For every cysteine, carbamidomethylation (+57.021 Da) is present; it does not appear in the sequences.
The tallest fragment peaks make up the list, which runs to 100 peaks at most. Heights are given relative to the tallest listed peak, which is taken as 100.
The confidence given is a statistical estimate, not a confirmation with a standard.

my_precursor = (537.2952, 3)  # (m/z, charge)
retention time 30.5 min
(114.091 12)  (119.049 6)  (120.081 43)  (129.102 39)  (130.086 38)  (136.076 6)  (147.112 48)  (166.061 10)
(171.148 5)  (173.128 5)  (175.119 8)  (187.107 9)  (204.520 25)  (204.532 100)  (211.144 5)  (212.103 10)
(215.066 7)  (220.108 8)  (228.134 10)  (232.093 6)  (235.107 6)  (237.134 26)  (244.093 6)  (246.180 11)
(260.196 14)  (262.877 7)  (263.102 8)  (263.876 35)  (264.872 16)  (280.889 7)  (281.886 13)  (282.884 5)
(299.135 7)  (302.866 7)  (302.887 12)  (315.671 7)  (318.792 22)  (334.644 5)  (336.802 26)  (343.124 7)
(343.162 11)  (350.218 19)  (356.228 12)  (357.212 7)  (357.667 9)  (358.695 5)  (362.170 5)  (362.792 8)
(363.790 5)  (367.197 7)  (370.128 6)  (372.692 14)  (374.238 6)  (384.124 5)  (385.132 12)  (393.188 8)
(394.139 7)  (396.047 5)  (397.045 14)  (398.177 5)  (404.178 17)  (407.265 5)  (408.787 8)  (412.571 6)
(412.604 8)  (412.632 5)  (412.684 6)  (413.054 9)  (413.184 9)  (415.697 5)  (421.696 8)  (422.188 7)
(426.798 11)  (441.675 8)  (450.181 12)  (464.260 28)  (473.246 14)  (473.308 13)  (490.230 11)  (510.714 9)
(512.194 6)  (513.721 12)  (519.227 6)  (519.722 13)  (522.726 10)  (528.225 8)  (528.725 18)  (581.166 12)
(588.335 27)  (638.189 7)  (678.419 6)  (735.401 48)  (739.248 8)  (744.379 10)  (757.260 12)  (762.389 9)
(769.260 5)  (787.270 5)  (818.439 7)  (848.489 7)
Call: VHINPNSLFDVQVK [99%]
Calculated mass: 1608.8624 Da; Bond coverage: 10 of 13; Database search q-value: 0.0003; Residues the ladder does not order: V1-H2, P5-S7
Marked peaks: imm F = 120.081, y1-H2O = 129.102, y1-NH3 = 130.086, y1 = 147.112, b2 = 237.134, y2 = 246.180, int(PNS) = 299.135, int(DVQ) = 343.162, b3 = 350.218, y3-H2O = 356.228, y3-NH3 = 357.212, int(FDV) = 362.170, b7-H2O 2+ = 372.692, y3 = 374.238, b4 = 464.260, y4 = 473.308, int(FDVQ) = 490.230, y5 = 588.335, y6 = 735.401, b7-H2O = 744.379, b7 = 762.389, y7 = 848.489

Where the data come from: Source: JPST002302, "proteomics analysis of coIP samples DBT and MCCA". The biological material was derived from Mus musculus. Sample conditions: treatment: IgG control pull-down. The protease used was trypsin. Data were collected with HCD fragmentation on Q Exactive.